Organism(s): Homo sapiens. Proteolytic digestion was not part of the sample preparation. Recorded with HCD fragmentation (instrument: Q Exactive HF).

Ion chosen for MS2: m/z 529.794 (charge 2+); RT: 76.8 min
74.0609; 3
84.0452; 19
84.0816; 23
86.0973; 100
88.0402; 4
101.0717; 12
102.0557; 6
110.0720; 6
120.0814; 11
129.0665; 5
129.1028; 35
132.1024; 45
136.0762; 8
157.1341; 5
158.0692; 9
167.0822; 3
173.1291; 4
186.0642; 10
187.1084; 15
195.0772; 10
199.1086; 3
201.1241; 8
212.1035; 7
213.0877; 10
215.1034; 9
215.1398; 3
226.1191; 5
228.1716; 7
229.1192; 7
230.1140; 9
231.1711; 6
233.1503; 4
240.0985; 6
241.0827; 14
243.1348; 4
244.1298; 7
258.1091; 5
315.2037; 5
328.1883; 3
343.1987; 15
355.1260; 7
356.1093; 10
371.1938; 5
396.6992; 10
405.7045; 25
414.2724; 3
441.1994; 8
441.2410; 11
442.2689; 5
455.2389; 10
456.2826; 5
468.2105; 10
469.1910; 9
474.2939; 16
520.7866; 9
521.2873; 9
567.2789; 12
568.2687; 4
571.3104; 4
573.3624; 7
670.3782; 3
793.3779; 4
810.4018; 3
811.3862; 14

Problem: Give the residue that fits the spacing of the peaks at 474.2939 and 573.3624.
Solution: With a residue mass of 99.0684, valine (V) matches the gap of 99.0685.

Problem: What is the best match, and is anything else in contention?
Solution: QEDLVKDVL
Probability: 99%

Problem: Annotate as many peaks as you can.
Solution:
Imm-E-H2O: 84.0452
Imm-K-NH3: 84.0816
Imm-L/I: 86.0973
Imm-D: 88.0402
a1: 101.0717
Imm-E: 102.0557
y1: 132.1024
internal-DV-CO: 187.1084
internal-DL-CO: 201.1241
internal-DV: 215.1034
internal-VK: 228.1716
internal-DL: 229.1192
a2: 230.1140
y2: 231.1711
b2-H2O: 240.0985
b2-NH3: 241.0827
internal-KD: 244.1298
b2: 258.1091
y3-H2O: 328.1883
internal-VKD: 343.1987
b3-H2O: 355.1260
b3-NH3: 356.1093
b7-H2O^2: 405.7045
internal-VKDV: 442.2689
b8-H2O^2: 455.2389
y4-H2O: 456.2826
b4-H2O: 468.2105
b4-NH3: 469.1910
y4: 474.2939
prec-H2O^2: 520.7866
prec-H2O^2+i: 521.2873
b5-H2O: 567.2789
b5-NH3: 568.2687
y5: 573.3624
b7-H2O: 810.4018
b7-NH3: 811.3862